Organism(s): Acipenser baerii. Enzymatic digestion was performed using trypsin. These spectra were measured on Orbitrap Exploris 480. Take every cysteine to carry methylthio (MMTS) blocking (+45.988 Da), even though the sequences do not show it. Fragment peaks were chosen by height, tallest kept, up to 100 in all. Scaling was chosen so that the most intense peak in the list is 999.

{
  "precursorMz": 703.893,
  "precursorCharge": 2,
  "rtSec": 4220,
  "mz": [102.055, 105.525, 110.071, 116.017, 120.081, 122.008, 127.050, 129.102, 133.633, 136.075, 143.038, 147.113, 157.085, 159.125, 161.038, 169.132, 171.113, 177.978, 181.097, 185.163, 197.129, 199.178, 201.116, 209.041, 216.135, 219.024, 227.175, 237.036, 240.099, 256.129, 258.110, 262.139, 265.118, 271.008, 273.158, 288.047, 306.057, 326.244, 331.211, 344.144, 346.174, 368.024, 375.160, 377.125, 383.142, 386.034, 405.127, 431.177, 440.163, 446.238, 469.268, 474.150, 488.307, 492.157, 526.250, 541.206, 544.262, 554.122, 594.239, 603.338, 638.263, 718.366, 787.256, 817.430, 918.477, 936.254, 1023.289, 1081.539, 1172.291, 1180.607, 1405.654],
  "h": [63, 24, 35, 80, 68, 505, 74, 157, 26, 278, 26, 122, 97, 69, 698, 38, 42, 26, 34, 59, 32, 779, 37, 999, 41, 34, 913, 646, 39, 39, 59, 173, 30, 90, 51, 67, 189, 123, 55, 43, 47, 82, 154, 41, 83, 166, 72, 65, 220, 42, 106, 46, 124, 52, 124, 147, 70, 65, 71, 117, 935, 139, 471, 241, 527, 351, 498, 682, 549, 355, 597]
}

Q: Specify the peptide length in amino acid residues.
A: 12 amino acid residues.

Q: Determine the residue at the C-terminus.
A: K (lysine).

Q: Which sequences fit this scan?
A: LLVYTVDDLIDK (99%)

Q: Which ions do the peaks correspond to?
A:
| m/z | ion |
|---|---|
| 227.175 | b2 |
| 199.178 | a2 |
| 1081.539 | y9 |
| 918.477 | y8 |
| 1180.607 | y10 |
| 136.075 | Imm-Y |
| 817.430 | y7 |
| 262.139 | y2 |
| 129.102 | y1-H2O |
| 718.366 | y6 |
| 488.307 | y4 |
| 326.244 | b3 |
| 147.113 | y1 |
| 603.338 | y5 |
| 431.177 | int TVDD |
| 344.144 | int DDL |
Probably co-isolated: SCCSCCPTGCSK (2+), giving b2 237.036, y3 383.142, b3 386.034, y4 440.163, y6 638.263, y7 787.256, y8 936.254, y9 1023.289, y10 1172.291